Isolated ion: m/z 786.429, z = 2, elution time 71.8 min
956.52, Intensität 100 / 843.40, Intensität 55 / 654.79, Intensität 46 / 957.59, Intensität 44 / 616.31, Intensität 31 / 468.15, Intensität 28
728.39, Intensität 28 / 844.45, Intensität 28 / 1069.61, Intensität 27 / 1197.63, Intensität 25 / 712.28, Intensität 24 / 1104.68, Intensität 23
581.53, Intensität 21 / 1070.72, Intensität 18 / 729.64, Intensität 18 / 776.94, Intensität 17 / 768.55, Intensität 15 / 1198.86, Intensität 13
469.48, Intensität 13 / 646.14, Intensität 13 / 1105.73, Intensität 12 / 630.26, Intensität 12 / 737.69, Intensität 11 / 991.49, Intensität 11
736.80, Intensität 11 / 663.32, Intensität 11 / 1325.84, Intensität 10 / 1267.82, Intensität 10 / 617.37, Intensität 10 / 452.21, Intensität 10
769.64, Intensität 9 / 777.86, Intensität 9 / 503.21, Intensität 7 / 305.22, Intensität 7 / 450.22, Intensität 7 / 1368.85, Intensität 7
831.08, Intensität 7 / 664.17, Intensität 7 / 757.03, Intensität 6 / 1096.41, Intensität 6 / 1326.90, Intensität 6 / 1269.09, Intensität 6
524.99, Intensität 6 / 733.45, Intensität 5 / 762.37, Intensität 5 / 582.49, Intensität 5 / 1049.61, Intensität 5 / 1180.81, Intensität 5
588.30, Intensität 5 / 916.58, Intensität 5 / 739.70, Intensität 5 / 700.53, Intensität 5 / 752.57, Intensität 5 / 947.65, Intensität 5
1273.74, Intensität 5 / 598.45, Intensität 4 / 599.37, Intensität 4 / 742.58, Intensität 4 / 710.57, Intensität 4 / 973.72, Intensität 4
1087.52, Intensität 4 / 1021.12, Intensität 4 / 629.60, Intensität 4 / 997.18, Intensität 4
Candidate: VFQQILDFIYTGK
Chance of being right: 99%
Alternatives: -
Modified residues: none | Calculated mass: 1570.8395 Da | Intensity explained: 56% | Bonds covered: 11 of 12 | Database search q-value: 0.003 | Precursor neutral mass: 1570.843 Da | Termini: one end was not made by the enzyme | Order not shown by the fragments: G12-K13
Fragment annotation:
  305.22 y3
  450.22 y4-H2O
  468.15 y4
  503.21 b4
  588.30 a5
  598.45 b5-H2O
  616.31 b5
  617.37 b5 M+1
  663.32 y11²⁺
  728.39 y6
  736.80 y12²⁺
  843.40 y7
  956.52 y8
  957.59 y8 M+1
  991.49 b8
  1069.61 y9
  1070.72 y9 M+1
  1087.52 b9-NH3
  1104.68 b9
  1105.73 b9 M+1
  1197.63 y10
  1325.84 y11
  1326.90 y11 M+1
  1368.85 b11

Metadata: This one is from Homo sapiens. Proteolysis was carried out with trypsin. Spectra from LTQ Orbitrap Velos, fragmentation method CID. The fragment scans are low resolution (about ±0.5 m/z).